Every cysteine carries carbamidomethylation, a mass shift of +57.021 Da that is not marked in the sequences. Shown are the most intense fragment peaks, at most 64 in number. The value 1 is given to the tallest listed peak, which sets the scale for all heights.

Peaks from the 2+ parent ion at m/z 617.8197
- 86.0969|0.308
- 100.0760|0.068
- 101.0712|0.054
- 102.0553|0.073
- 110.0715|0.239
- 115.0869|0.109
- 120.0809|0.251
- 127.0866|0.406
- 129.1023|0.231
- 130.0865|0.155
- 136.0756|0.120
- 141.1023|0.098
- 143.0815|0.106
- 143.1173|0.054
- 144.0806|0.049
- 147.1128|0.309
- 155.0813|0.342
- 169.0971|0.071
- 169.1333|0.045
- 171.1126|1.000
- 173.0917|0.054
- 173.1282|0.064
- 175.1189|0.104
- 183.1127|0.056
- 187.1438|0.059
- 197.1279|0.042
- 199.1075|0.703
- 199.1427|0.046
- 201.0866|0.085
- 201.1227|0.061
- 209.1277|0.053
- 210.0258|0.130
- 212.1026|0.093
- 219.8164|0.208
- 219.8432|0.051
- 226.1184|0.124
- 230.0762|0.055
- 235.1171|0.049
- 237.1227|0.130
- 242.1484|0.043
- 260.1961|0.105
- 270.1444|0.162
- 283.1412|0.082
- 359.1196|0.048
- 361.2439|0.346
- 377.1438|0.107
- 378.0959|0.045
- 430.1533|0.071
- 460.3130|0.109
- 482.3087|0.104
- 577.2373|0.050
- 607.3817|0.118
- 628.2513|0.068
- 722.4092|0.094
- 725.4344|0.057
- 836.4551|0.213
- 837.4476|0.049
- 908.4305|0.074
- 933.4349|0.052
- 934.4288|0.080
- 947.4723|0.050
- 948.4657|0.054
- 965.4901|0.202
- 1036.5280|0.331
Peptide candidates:
1) [+26.0157]-TAAENDFVTLK | likely
Measured neutral mass: 1233.625 Da
Peak labels:
ion	m/z
y1	147.1128
y2	260.1961
y3	361.2439
y4	460.3130
y5	607.3817
y6	722.4092
y7	836.4551
y8	965.4901
y9	1036.5280
b2	199.1075
b3	270.1444
b6	628.2513
y1-H2O	129.1023
y1-NH3	130.0865
y8-H2O	947.4723
y8-NH3	948.4657
a1	100.0760
a2	171.1126
a3	242.1484
internal AA-CO	115.0869
internal AA	143.0815
internal AE-CO	173.0917
internal VT-CO	173.1282
internal VT-H2O	183.1127
internal AE	201.0866
internal VT	201.1227
internal ND	230.0762
internal END	359.1196
internal NDF	377.1438
internal AEND	430.1533
imm(L/I)	86.0969
imm(E)	102.0553
imm(F)	120.0809

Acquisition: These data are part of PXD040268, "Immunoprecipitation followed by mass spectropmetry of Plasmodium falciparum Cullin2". Source species: Plasmodium falciparum 3D7. Sample conditions: material: asexual blood-stage parasites (saponin-isolated); extract: anti-HA immunoprecipitate. The protein sample was treated with trypsin for digestion. Instrument: Q Exactive HF; fragmentation: HCD.